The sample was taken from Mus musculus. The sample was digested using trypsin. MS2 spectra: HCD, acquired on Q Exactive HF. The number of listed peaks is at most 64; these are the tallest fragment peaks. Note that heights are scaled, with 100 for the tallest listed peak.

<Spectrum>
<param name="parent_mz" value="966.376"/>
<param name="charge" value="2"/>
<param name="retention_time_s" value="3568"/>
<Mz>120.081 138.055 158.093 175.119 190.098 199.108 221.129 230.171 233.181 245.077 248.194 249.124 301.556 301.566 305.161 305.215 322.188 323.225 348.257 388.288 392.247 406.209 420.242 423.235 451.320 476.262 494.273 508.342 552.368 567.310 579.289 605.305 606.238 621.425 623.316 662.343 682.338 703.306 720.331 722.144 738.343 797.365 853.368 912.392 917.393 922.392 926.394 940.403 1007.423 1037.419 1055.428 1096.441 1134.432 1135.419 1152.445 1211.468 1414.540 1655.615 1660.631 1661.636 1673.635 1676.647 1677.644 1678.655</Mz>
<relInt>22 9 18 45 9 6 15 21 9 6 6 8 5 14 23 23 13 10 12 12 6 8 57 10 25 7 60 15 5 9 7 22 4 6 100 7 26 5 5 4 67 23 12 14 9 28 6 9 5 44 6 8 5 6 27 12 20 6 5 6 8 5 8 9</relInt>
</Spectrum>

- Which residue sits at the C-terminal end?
  It is arginine (R).

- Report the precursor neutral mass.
  It is 1930.737 Da, since (m/z − 1.00728) × 2 gives that value.

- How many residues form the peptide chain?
  It contains 13 residues.

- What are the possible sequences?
  - [TMTpro]-DFDDDS[Phospho]DDEATFR	90%

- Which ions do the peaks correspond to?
  imm(F) 120.081
y1-NH3 158.093
y1 175.119
int. TF-CO 221.129
int. DE 245.077
int. TF 249.124
y2-NH3 305.161
tag ion 305.215
y2 322.188
a1 392.247
y3-NH3 406.209
b1 420.242
y3 423.235
y4-H2O 476.262
y4 494.273
b2 567.310
y5-H2O 605.305
y5 623.316
b3 682.338
y6-H2O 720.331
y6 738.343
b4 797.365
y7 853.368
b5 912.392
p-H3PO4 2+ 917.393
y8-H3PO4 922.392
y9-H3PO4 1037.419
b7-H3PO4 1096.441
y10-H3PO4 1152.445
b8-H3PO4 1211.468
y12-H3PO4 1414.540

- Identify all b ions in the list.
  b1, b2, b3, b4 and b5.

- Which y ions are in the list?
  y1, y2, y3, y4, y5, y6 and y7.